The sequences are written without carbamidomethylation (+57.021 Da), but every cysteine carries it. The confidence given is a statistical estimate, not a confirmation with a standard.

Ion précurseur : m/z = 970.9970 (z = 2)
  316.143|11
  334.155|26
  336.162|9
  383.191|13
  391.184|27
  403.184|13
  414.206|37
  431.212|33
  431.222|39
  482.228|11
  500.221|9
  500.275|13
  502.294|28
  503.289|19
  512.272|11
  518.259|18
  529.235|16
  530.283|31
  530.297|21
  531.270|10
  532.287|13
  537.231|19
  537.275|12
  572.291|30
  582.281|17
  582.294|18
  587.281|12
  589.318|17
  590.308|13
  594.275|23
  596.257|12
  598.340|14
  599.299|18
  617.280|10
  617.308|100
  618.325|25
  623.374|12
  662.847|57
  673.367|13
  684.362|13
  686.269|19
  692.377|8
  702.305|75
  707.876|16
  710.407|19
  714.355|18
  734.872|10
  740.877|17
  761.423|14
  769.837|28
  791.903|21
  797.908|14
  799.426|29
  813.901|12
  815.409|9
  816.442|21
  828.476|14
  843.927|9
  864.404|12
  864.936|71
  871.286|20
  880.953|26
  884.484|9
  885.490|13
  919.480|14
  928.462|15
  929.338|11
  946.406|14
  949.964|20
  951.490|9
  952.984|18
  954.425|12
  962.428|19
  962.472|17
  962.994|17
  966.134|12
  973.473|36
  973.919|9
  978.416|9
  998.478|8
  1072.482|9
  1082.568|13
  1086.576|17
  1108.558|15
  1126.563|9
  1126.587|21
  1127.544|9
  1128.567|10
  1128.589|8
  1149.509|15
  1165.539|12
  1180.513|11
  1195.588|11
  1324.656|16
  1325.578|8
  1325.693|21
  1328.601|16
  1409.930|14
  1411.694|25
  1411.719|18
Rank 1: TLTDVSPTPTLISSHDEK
ID confidence: 0.99
Modified residues: none
Precursor mass error: +2.9 ppm
Explained intensity: 29%
Bonds covered: 9 of 17
Observed mass: 1939.979 Da
Order not shown by the fragments: T1-D4, P9-T10, S13-H15, D16-K18
Assignments: 391.184 = y3, 702.305 = y6, 928.462 = y8, 1126.563 = y10, 1324.656 = y12, 662.847 = y12 2+, 1411.694 = y13, 431.212 = b4, 530.283 = b5, 617.308 = b6, 714.355 = b7, 815.409 = b8, 1126.587 = b11, 1108.558 = y10-H2O, 512.272 = b5-H2O, 599.299 = b6-H2O, 589.318 = a6, 962.472 = p-NH3 2+, 383.191 = int SPTP, 623.374 = int PTPTLI

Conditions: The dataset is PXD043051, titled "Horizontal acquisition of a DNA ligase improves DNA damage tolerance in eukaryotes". Taxon: Adineta vaga. Conditions of this sample: material: whole animal soluble protein extract. Proteolysis was carried out with trypsin. MS used: timsTOF Pro.